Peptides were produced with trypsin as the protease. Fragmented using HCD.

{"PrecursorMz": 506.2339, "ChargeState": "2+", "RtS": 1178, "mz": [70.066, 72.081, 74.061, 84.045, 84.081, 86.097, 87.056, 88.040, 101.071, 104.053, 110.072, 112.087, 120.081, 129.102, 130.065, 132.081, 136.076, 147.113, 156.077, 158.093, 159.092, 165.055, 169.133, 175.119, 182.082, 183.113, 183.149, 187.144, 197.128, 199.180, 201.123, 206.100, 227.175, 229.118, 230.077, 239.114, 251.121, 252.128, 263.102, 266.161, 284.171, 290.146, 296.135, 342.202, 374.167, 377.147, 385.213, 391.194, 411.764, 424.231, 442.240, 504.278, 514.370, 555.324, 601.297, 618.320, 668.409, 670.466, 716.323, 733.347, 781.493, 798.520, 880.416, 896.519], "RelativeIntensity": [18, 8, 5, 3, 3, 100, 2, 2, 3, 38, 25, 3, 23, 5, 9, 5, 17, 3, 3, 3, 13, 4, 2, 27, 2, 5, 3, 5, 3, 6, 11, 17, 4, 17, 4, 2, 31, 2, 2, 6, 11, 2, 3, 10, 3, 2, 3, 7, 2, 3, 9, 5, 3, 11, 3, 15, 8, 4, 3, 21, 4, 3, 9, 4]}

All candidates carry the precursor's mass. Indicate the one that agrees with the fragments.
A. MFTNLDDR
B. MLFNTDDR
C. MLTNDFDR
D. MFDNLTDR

D - MFDNLTDR. Looking at matched b and y ions, we get 4 for A, 3 for B, 3 for C and 7 for D.

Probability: 99%
What each peak is: T immonium (74.061); L/I immonium (86.097); N immonium (87.056); D immonium (88.040); M immonium (104.053); R-NH3 immonium (112.087); F immonium (120.081); y1-NH3+ (158.093); y1+ (175.119); int. DN (230.077); a2+ (251.121); int. FD (263.102); y2+ (290.146); y3-NH3+ (374.167); int. FDN (377.147); y3+ (391.194); y4+ (504.278); y5-NH3+ (601.297); y5+ (618.320); y6-NH3+ (716.323); y6+ (733.347); y7+ (880.416)
Further peaks fit a co-eluting peptide: IDILIGTHK (2+), giving y1+ (147.113); b2+ (229.118); y2+ (284.171); b3+ (342.202); y4+ (442.240); y5+ (555.324); y6+ (668.409); y7+ (781.493); y8+ (896.519)